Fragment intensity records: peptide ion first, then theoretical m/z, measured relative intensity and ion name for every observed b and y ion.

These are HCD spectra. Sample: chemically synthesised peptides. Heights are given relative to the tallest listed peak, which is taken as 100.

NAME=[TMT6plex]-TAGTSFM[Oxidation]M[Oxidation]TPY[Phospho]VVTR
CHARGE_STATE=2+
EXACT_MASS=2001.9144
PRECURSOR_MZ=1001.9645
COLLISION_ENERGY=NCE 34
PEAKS
175.119(56) = y1,
276.167(39) = y2,
331.218(64) = b1,
375.235(22) = y3,
402.255(58) = b2,
459.276(31) = b3,
474.303(11) = y4,
560.324(40) = b4,
647.356(36) = b5,
717.333(4) = y5,
794.425(32) = b6,
814.386(100) = y6,
915.434(31) = y7,
941.460(16) = b7,
1088.495(7) = b8,
1189.543(12) = b9,
1209.504(2) = y9

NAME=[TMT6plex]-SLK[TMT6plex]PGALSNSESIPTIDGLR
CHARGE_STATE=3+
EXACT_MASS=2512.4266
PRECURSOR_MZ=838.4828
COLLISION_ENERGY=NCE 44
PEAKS
175.119(43) = y1,
288.203(2) = y2,
317.202(32) = b1,
345.224(100) = y3,
394.276(16) = b3 2+,
430.286(19) = b2,
442.802(1) = b4 2+,
460.251(4) = y4,
471.313(15) = b5 2+,
506.831(19) = b6 2+,
563.373(11) = b7 2+,
573.336(3) = y5,
606.889(9) = b8 2+,
663.911(14) = b9 2+,
674.383(6) = y6,
707.427(7) = b10 2+,
771.436(24) = y7,
771.948(5) = b11 2+,
787.544(14) = b3,
815.464(3) = b12 2+,
884.520(3) = y8,
971.552(8) = y9,
1012.656(4) = b6,
1100.595(3) = y10,
1125.740(2) = b7,
1187.627(3) = y11,
1301.670(2) = y12,
1388.702(3) = y13,
1501.786(1) = y14,
1726.897(3) = y17

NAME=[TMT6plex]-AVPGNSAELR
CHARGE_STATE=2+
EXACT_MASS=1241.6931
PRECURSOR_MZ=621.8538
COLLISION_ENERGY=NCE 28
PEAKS
175.119(24) = y1,
288.203(80) = y2,
301.207(38) = b1,
400.276(100) = b2,
422.220(3) = y8 2+,
471.754(2) = y9 2+,
554.350(2) = b4,
575.315(3) = y5,
668.393(4) = b5,
746.379(2) = y7,
755.425(3) = b6,
826.462(6) = b7,
843.432(65) = y8,
942.500(12) = y9,
955.505(40) = b8,
1068.589(7) = b9

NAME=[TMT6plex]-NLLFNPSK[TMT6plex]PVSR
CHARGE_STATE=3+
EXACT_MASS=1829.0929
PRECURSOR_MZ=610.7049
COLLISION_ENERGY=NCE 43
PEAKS
175.119(46) = y1,
262.151(9) = y2,
344.213(85) = b1,
361.219(2) = y3,
408.269(3) = y5 2+,
451.785(2) = y6 2+,
457.297(100) = b2,
458.272(40) = y4,
500.311(28) = y7 2+,
557.333(8) = y8 2+,
570.381(73) = b3,
630.867(6) = y9 2+,
686.921(9) = b8 2+,
687.409(10) = y10 2+,
717.450(23) = b4,
735.448(2) = b9 2+,
743.951(3) = y11 2+,
815.530(4) = y5,
828.498(7) = b11 2+,
831.493(22) = b5,
902.562(5) = y6,
999.615(23) = y7,
1015.577(2) = b7,
1113.658(9) = y8,
1260.726(8) = y9,
1373.810(3) = y10

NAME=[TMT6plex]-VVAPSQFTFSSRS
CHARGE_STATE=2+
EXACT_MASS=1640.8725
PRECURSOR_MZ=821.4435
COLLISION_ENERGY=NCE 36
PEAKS
262.151(3) = y2,
329.239(100) = b1,
349.183(5) = y3,
428.307(75) = b2,
436.215(4) = y4,
499.344(69) = b3,
572.275(3) = y10 2+,
583.283(4) = y5,
596.397(2) = b4,
683.429(6) = b5,
684.331(6) = y6,
768.922(14) = b12 2+,
811.488(16) = b6,
831.400(6) = y7,
958.556(10) = b7,
1046.490(4) = y9,
1059.604(6) = b8,
1143.543(42) = y10,
1206.672(2) = b9,
1214.580(27) = y11,
1313.648(31) = y12,
1380.736(2) = b11

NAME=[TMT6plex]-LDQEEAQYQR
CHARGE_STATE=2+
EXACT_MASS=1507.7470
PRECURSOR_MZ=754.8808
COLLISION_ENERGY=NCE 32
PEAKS
175.119(50) = y1,
343.254(38) = b1,
458.281(100) = b2,
586.340(12) = b3,
665.337(38) = y5,
715.382(25) = b4,
794.379(25) = y6,
844.425(50) = b5,
915.462(25) = b6,
1043.521(50) = b7,
1051.480(75) = y8,
1166.507(38) = y9,
1206.584(25) = b8,
1334.643(12) = b9